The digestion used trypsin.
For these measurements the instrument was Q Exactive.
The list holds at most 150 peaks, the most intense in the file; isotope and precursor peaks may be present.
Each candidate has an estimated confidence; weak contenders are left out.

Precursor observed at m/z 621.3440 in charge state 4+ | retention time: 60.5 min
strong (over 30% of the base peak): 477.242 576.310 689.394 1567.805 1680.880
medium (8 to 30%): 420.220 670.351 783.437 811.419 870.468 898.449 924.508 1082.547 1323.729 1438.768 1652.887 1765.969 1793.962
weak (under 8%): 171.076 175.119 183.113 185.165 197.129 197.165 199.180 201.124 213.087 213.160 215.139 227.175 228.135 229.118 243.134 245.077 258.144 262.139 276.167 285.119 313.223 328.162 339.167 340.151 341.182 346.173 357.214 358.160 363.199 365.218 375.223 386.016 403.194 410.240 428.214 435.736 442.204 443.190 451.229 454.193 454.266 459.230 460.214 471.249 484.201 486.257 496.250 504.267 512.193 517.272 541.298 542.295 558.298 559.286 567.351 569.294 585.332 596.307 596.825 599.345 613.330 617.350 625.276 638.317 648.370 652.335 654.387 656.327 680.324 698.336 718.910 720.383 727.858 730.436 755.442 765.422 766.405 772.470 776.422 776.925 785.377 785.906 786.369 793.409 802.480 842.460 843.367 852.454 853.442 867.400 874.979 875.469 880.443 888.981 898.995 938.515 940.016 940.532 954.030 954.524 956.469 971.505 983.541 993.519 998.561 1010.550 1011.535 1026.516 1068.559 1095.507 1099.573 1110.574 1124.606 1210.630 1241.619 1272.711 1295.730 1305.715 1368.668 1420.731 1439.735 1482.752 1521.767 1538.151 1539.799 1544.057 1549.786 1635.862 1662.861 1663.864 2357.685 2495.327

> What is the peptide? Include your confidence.
KALNDAGISPDKIDEILLVGGSTR 99%

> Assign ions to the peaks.
mz,ion
175.119,y1+
183.113,b2-NH3+
185.165,internal LV-CO
199.180,internal IL-CO
201.124,internal IS
213.087,internal PD
213.160,internal LV
215.139,internal EI-CO
227.175,internal IL
228.135,internal LN
229.118,internal ID
243.134,internal EI
245.077,internal DE
258.144,internal GIS
276.167,y2+
313.223,b3+
340.151,internal IDE-H2O
341.182,internal PDK
346.173,y3-NH3+
357.214,internal DKI
358.160,internal IDE
363.199,y3+
403.194,y4-NH3+
410.240,b4-NH3+
420.220,y4+
428.214,internal SPDK
435.736,b9++
454.266,internal PDKI
459.230,y5-H2O+
460.214,y5-NH3+
477.242,y5+
486.257,internal KIDE
542.295,b5+
558.298,y6-H2O+
559.286,y6-NH3+
569.294,internal PDKID
576.310,y6+
585.332,a6+
596.307,b6-NH3+
596.825,b12-H2O++
613.330,b6+
652.335,b7-H2O+
670.351,b7+
689.394,y7+
698.336,internal PDKIDE
755.442,a8+
765.422,b8-H2O+
766.405,b8-NH3+
783.437,b8+
802.480,y8+
852.454,b9-H2O+
853.442,b9-NH3+
870.468,b9+
888.981,b17-NH3++
954.030,b18++
954.524,b18++ isotope
1082.547,b11+
1272.711,y12+
1295.730,a13+
1305.715,b13-H2O+
1323.729,b13+
1420.731,b14-H2O+
1539.799,a15+
1549.786,b15-H2O+
1567.805,b15+
1652.887,a16+
1662.861,b16-H2O+
1663.864,b16-H2O+ isotope
1680.880,b16+
1765.969,a17+
1793.962,b17+

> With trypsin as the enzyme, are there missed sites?
2, after K1 and K12.

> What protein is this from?
Chaperone protein DnaK (dnaK, A0A0B7GVT9, Treponema phagedenis), residues 316 to 339.

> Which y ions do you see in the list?
y1, y2, y3, y4, y5, y6, y7, y8 and y12.

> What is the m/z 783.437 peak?
The identity of the m/z 783.437 peak is b8+: the first 8 residues (KALNDAGI), charge 1+.